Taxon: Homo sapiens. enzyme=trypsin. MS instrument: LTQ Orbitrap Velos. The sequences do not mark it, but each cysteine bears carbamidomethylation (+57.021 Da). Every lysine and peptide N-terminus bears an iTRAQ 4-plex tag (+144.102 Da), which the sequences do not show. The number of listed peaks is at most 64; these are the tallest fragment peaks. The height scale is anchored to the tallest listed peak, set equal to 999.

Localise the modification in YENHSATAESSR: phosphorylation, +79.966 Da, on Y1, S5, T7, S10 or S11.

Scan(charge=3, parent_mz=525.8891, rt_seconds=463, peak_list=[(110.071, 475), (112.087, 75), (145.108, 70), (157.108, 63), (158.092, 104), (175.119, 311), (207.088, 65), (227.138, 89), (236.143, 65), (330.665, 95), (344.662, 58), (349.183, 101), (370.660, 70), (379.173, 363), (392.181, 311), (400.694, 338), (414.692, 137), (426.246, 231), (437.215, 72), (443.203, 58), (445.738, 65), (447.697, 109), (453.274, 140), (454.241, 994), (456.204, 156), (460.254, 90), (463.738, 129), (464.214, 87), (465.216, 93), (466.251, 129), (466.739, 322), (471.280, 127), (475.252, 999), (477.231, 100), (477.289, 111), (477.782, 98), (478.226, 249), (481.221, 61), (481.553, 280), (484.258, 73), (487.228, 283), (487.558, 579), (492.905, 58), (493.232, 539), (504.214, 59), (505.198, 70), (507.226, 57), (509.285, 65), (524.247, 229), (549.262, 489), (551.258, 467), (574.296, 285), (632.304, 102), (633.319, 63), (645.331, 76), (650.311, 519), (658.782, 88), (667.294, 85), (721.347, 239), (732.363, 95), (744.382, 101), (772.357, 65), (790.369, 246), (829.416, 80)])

Result: site S5, YENHS[+79.9663]ATAESSR. Looking at y6 at 650.311 and y7 at 721.347, the match is with S5, not with T7. Agreement with b4^2 at 344.662, b2 at 437.215 and b3 at 551.258 is found for S5 but not for Y1. Putting the modification on S5 matches y4 at 478.226, y5 at 549.262 and y6 at 650.311; putting it on S10 does not.

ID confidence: 99%
Annotated peaks:
110.071: imm(H)
112.087: imm(R-NH3)
145.108: tag ion
157.108: y1-H2O
158.092: y1-NH3
175.119: y1
344.662: b4^2
349.183: y3
379.173: b5-H3PO4^2
414.692: b6-H3PO4^2
437.215: b2
464.214: y9-H3PO4^2
465.216: b7-H3PO4^2
478.226: y4
493.232: precursor-H3PO4^3
505.198: b7-H2O^2
549.262: y5
551.258: b3
632.304: y6-H2O
650.311: y6
721.347: y7
790.369: y8-H3PO4